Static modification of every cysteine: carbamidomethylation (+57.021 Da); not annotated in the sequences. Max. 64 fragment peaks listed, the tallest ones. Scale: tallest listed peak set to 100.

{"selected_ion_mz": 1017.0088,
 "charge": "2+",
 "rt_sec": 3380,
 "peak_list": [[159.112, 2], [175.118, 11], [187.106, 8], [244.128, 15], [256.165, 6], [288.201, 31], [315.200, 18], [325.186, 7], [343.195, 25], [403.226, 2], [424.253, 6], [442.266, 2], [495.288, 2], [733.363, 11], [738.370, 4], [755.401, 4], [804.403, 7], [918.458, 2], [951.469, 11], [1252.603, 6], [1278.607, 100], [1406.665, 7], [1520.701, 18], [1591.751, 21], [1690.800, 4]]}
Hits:
- SVGVVANQPTEFAGCLDIR	secure
Formula: C87H141N25O29S
Share of listed intensity explained: 98%
Bonds covered: 13 of 18
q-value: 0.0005
Order taken from the database: S1-V2, P9-E11, G14-L16
Peaks accounted for: 175.12 y(1); 288.20 y(2); 403.23 y(3); 733.36 y(6); 804.40 y(7); 951.47 y(8); 1278.61 y(11); 1406.67 y(12); 1520.70 y(13); 1591.75 y(14); 1690.80 y(15); 187.11 b(2); 244.13 b(3); 343.20 b(4); 442.27 b(5); 755.40 b(8); 325.19 b(4)-H2O; 424.25 b(5)-H2O; 495.29 b(6)-H2O; 738.37 b(8)-NH3; 159.11 a(2); 315.20 a(4); 256.17 internal-VGV

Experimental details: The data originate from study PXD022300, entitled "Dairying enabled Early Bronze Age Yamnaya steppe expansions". Sample details: organism: Homo sapiens; material: dental calculus (ancient). The proteins had been digested by trypsin. What were the spectra measured on? Q Exactive HF.